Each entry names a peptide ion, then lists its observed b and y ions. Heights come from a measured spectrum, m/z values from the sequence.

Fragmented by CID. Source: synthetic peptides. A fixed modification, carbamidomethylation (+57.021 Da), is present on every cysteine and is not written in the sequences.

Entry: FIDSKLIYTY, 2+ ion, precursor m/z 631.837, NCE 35
182.081; 5 = y1+ / 261.160; 19 = b2+ / 283.129; 32 = y2+ / 376.187; 7 = b3+ / 444.247; 1 = y7++ /
446.192; 56 = y3+ / 463.219; 5 = b4+ / 541.300; 41 = b9++ / 558.303; 1 = y9++ / 559.276; 6 = y4+ /
591.314; 10 = b5+ / 672.360; 6 = y5+ / 704.398; 11 = b6+ / 800.455; 5 = y6+ / 817.482; 100 = b7+ /
887.487; 9 = y7+ / 980.545; 45 = b8+ / 1002.514; 79 = y8+ / 1081.593; 27 = b9+ / 1115.598; 2 = y9+

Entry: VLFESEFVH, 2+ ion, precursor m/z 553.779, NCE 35
213.160; 24 = b2+ / 255.145; 1 = y2+ / 360.228; 6 = b3+ / 402.214; 6 = y3+ / 447.703; 37 = y7++ /
489.271; 9 = b4+ / 504.245; 7 = y8++ / 531.256; 10 = y4+ / 576.303; 1 = b5+ / 618.288; 26 = y5+ /
705.345; 2 = b6+ / 747.331; 23 = y6+ / 852.414; 1 = b7+ / 894.399; 100 = y7+ / 951.482; 2 = b8+ /
1007.483; 3 = y8+

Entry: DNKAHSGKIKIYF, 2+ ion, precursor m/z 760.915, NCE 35
327.154; 5 = b6++ / 329.150; 6 = y2+ / 355.664; 1 = b7++ / 358.172; 3 = b3+ / 419.712; 5 = b8++ /
429.209; 8 = b4+ / 442.234; 2 = y3+ / 476.254; 1 = b9++ / 540.301; 13 = b10++ / 566.268; 10 = b5+ /
570.329; 13 = y4+ / 596.844; 49 = b11++ / 646.380; 15 = y11++ / 653.300; 6 = b6+ / 678.375; 100 = b12++ /
683.413; 6 = y5+ / 703.401; 52 = y12++ / 710.322; 3 = b7+ / 811.508; 2 = y6+ / 838.417; 6 = b8+ /
868.529; 7 = y7+ / 951.501; 7 = b9+ / 955.561; 12 = y8+ / 1079.596; 15 = b10+ / 1092.620; 16 = y9+ /
1163.657; 10 = y10+ / 1192.680; 7 = b11+

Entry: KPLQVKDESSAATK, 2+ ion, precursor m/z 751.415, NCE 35
226.155; 6 = b2+ / 248.160; 6 = y2+ / 319.198; 5 = y3+ / 339.239; 9 = b3+ / 390.235; 3 = y4+ /
405.248; 1 = b7++ / 467.298; 4 = b4+ / 468.735; 6 = y9++ / 477.267; 6 = y5+ / 518.269; 1 = y10++ /
556.801; 2 = b10++ / 564.299; 19 = y6+ / 566.366; 12 = b5+ / 582.299; 6 = y11++ / 592.320; 5 = b11++ /
627.838; 8 = b12++ / 638.841; 26 = y12++ / 678.362; 30 = b13++ / 687.367; 100 = y13++ / 693.341; 42 = y7+ /
694.461; 26 = b6+ / 808.368; 27 = y8+ / 809.488; 26 = b7+ / 936.463; 29 = y9+ / 938.531; 13 = b8+ /
1025.563; 7 = b9+ / 1035.532; 28 = y10+ / 1112.595; 4 = b10+ / 1163.590; 28 = y11+ / 1183.632; 11 = b11+ /
1254.669; 17 = b12+ / 1276.674; 18 = y12+ / 1355.717; 8 = b13+ / 1373.727; 8 = y13+

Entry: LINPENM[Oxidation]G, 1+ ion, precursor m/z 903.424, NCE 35
337.118; 5 = y3+ / 341.218; 7 = b3+ / 438.271; 1 = b4+ / 563.213; 100 = y5+ / 567.314; 5 = b5+ /
677.256; 44 = y6+ / 681.357; 8 = b6+ / 828.392; 18 = b7+

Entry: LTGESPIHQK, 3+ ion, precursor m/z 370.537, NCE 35
215.139; 19 = b2+ / 275.171; 1 = y2+ / 311.687; 1 = y5++ / 355.203; 10 = y6++ / 412.230; 2 = y3+ /
419.725; 1 = y7++ / 448.235; 100 = y8++ / 482.248; 1 = b9++ / 498.759; 40 = y9++ / 622.367; 2 = y5+ /
709.399; 1 = y6+

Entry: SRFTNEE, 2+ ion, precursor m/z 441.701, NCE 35
148.060; 32 = y1+ / 244.140; 29 = b2+ / 277.103; 15 = y2+ / 368.175; 20 = b6++ / 391.209; 19 = b3+ /
398.185; 5 = y6++ / 492.257; 25 = b4+ / 606.299; 39 = b5+ / 639.262; 32 = y5+ / 735.342; 100 = b6+

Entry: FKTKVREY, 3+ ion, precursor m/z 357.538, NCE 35
182.081; 5 = y1+ / 253.160; 3 = b4++ / 276.171; 11 = b2+ / 283.650; 6 = y4++ / 311.124; 1 = y2+ /
347.698; 3 = y5++ / 377.218; 2 = b3+ / 380.745; 7 = b6++ / 398.222; 100 = y6++ / 445.266; 22 = b7++ /
462.269; 94 = y7++ / 467.225; 18 = y3+ / 505.313; 3 = b4+ / 566.293; 22 = y4+ / 694.388; 3 = y5+ /
795.436; 3 = y6+

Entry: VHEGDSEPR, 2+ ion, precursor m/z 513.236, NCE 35
175.119; 4 = y1+ / 237.135; 61 = b2+ / 244.627; 4 = y4++ / 272.172; 41 = y2+ / 366.177; 23 = b3+ /
401.214; 2 = y3+ / 423.199; 2 = b4+ / 426.180; 1 = b8++ / 463.702; 53 = y8++ / 488.246; 25 = y4+ /
538.226; 11 = b5+ / 603.273; 21 = y5+ / 625.258; 2 = b6+ / 660.295; 26 = y6+ / 754.300; 36 = b7+ /
789.337; 100 = y7+ / 851.353; 2 = b8+

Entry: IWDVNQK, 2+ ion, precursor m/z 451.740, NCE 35
300.171; 33 = b2+ / 389.214; 5 = y3+ / 395.198; 3 = y6++ / 415.198; 6 = b3+ / 488.283; 8 = y4+ /
514.266; 1 = b4+ / 603.310; 100 = y5+ / 789.389; 18 = y6+

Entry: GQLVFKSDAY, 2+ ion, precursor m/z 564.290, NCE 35
182.081; 16 = y1+ / 186.087; 31 = b2+ / 253.118; 5 = y2+ / 299.171; 50 = b3+ / 368.145; 1 = y3+ /
398.240; 40 = b4+ / 438.235; 2 = b8++ / 455.177; 5 = y4+ / 471.750; 6 = y8++ / 473.753; 15 = b9++ /
535.779; 11 = y9++ / 545.308; 18 = b5+ / 583.272; 19 = y5+ / 673.403; 5 = b6+ / 730.341; 100 = y6+ /
760.435; 3 = b7+ / 829.409; 86 = y7+ / 875.462; 9 = b8+ / 942.493; 58 = y8+ / 946.499; 52 = b9+

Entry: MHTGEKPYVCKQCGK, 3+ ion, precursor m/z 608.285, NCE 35
269.107; 34 = b2+ / 364.165; 1 = y3+ / 370.154; 4 = b3+ / 391.187; 2 = b7++ / 492.223; 2 = y4+ /
522.253; 1 = b9++ / 556.218; 3 = b5+ / 570.270; 8 = y9++ / 602.268; 68 = b10++ / 620.318; 2 = y5+ /
634.318; 8 = y10++ / 666.315; 2 = b11++ / 698.839; 2 = y11++ / 727.350; 39 = y12++ / 777.874; 100 = y13++ /
780.349; 6 = y6+ / 781.366; 2 = b7+ / 838.871; 6 = b14++ / 846.403; 8 = y14++ / 879.418; 2 = y7+ /
1139.534; 4 = y9+

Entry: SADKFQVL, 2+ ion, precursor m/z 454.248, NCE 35
132.102; 10 = y1+ / 159.076; 14 = b2+ / 231.170; 21 = y2+ / 274.103; 4 = b3+ / 339.166; 10 = b6++ /
359.229; 2 = y3+ / 375.213; 30 = y6++ / 388.701; 85 = b7++ / 402.198; 6 = b4+ / 410.732; 4 = y7++ /
506.297; 5 = y4+ / 549.267; 3 = b5+ / 634.392; 5 = y5+ / 677.325; 50 = b6+ / 749.419; 47 = y6+ /
776.394; 100 = b7+

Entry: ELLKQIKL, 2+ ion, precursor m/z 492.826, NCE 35
242.660; 2 = b4++ / 243.134; 3 = b2+ / 260.197; 4 = y2+ / 371.763; 2 = y6++ / 427.279; 8 = b7++ /
428.305; 3 = y7++ / 484.313; 100 = b4+ / 501.340; 1 = y4+ / 612.372; 2 = b5+ / 629.434; 4 = y5+ /
725.456; 5 = b6+ / 742.519; 5 = y6+ / 853.551; 1 = b7+